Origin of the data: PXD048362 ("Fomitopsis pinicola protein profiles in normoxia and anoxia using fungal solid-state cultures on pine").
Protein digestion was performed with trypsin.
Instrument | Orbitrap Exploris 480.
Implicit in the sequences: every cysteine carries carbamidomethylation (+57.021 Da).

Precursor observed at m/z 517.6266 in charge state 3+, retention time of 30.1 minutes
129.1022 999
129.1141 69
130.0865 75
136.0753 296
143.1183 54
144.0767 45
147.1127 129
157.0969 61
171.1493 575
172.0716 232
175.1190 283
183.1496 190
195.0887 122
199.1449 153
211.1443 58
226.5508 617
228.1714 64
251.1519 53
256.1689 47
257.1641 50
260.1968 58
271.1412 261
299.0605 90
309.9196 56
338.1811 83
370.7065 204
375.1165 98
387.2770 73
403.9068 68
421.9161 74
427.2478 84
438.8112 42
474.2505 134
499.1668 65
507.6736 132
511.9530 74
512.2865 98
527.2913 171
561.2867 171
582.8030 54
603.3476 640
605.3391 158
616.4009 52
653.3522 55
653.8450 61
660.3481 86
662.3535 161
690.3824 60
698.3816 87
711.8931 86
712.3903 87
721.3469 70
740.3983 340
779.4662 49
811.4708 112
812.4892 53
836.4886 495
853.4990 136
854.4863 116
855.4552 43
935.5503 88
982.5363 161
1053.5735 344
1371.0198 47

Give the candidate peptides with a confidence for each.
KVNGVAELHSELVR
Estimated confidence: almost certain, 99%
Next best: -

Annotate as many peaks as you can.
603.3476 [y(5)], 1053.5735 [y(9)], 740.3983 [y(6)], 175.1190 [y(1)], 271.1412 [int VNG], 370.7065 [y(6)++], 527.2913 [y(9)++], 662.3535 [y(12)++], 982.5363 [y(8)], 605.3391 [y(11)++], 853.4990 [y(7)], 811.4708 [b(8)], 512.2865 [precursor-NH3+++ M+1], 712.3903 [y(13)++ M+1], 698.3816 [b(7)], 711.8931 [y(13)++], 427.2478 [y(7)++], 338.1811 [int LHS], 511.9530 [precursor-NH3+++], 387.2770 [y(3)], 129.1141 [imm R], 228.1714 [b(2)], 653.8450 [y(12)-NH3++], 211.1443 [b(2)-NH3], 653.3522 [y(12)-H2O++], 582.8030 [b(11)++], 257.1641 [y(2)-NH3]

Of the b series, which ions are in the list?
b2, b7, b8 and b11.